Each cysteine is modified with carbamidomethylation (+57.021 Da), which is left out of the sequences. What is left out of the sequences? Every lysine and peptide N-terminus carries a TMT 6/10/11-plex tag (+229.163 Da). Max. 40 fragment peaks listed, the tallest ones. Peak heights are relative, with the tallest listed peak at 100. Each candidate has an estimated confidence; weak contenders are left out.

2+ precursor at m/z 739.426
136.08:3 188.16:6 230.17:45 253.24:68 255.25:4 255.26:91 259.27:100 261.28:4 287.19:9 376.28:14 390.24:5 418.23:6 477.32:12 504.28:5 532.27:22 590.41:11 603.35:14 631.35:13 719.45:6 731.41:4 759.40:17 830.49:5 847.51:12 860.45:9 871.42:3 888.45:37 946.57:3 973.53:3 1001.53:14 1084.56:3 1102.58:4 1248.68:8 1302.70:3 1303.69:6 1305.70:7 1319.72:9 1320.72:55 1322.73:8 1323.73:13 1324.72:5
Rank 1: GMNVQEITK [confident]
Modified residues: only the fixed ones | Intensity explained: 42% | Bond coverage: 8 of 8 | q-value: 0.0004
Peaks accounted for: 376.28 y1+; 477.32 y2+; 590.41 y3+; 719.45 y4+; 847.51 y5+; 946.57 y6+; 287.19 b1+; 418.23 b2+; 532.27 b3+; 631.35 b4+; 759.40 b5+; 888.45 b6+; 1001.53 b7+; 1102.58 b8+; 830.49 y5-NH3+; 871.42 b6-NH3+; 1084.56 b8-H2O+; 390.24 a2+; 504.28 a3+; 603.35 a4+; 731.41 a5+; 860.45 a6+; 973.53 a7+; 230.17 tag ion

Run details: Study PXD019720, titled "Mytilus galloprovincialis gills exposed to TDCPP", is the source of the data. The sample was sourced from Mytilus galloprovincialis. Sample details: run type: fraction series; material: gills; mixed conditions: control, solvent control (acetone) and TDCPP 10 µg/L at 7 and 28 days; extract: high pH reversed-phase peptide fraction; fraction: fraction 5. Proteolytic enzyme: trypsin. Instrument: LTQ Orbitrap Elite.